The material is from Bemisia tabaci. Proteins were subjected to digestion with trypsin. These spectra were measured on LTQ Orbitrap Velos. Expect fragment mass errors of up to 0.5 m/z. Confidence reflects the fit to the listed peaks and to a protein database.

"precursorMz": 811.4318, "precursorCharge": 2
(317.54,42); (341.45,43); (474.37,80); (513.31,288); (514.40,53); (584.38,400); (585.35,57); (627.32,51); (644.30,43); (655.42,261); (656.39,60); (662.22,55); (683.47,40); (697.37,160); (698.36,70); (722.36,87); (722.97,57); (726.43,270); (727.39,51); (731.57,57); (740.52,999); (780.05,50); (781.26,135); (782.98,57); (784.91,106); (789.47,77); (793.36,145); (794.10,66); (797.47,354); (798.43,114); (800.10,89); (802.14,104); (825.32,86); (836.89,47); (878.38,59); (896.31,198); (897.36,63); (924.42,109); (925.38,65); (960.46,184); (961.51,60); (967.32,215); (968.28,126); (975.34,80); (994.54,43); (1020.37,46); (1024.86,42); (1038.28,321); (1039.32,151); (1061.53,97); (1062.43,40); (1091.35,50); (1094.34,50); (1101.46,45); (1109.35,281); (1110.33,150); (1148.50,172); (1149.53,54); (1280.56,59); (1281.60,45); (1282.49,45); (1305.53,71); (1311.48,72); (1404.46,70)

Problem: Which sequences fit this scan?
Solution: AAPAYSTYAAAAPVVAK, probability 0.99

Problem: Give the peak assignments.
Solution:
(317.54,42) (unassigned); (341.45,43) (unassigned); (474.37,80) (b5); (513.31,288) (y5); (514.40,53) (y5 isotope); (584.38,400) (y6); (585.35,57) (y6 isotope); (627.32,51) (unassigned); (644.30,43) (b7-18); (655.42,261) (y7); (656.39,60) (unassigned); (662.22,55) (b7); (683.47,40) (unassigned); (697.37,160) (unassigned); (698.36,70) (unassigned); (722.36,87) (unassigned); (722.97,57) (unassigned); (726.43,270) (y8); (727.39,51) (y8 isotope); (731.57,57) (unassigned); (740.52,999) (y15^2); (780.05,50) (unassigned); (781.26,135) (unassigned); (782.98,57) (unassigned); (784.91,106) (unassigned); (789.47,77) (unassigned); (793.36,145) (unassigned); (794.10,66) (unassigned); (797.47,354) (y9); (798.43,114) (y9 isotope); (800.10,89) (unassigned); (802.14,104) (parent-18^2); (825.32,86) (b8); (836.89,47) (unassigned); (878.38,59) (b9-18); (896.31,198) (b9); (897.36,63) (b9 isotope); (924.42,109) (unassigned); (925.38,65) (unassigned); (960.46,184) (y10); (961.51,60) (y10 isotope); (967.32,215) (b10); (968.28,126) (b10 isotope); (975.34,80) (unassigned); (994.54,43) (unassigned); (1020.37,46) (b11-18); (1024.86,42) (unassigned); (1038.28,321) (b11); (1039.32,151) (b11 isotope); (1061.53,97) (y11); (1062.43,40) (y11 isotope); (1091.35,50) (b12-18); (1094.34,50) (unassigned); (1101.46,45) (unassigned); (1109.35,281) (b12); (1110.33,150) (b12 isotope); (1148.50,172) (y12); (1149.53,54) (y12 isotope); (1280.56,59) (unassigned); (1281.60,45) (unassigned); (1282.49,45) (unassigned); (1305.53,71) (b14); (1311.48,72) (y13); (1404.46,70) (b15)

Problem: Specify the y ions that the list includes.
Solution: y5, y6, y7, y8, y9, y10, y11, y12, y13 and y15.

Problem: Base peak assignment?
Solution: That peak, m/z 740.52, is y15^2: the last 15 residues (PAYSTYAAAAPVVAK), charge 2+.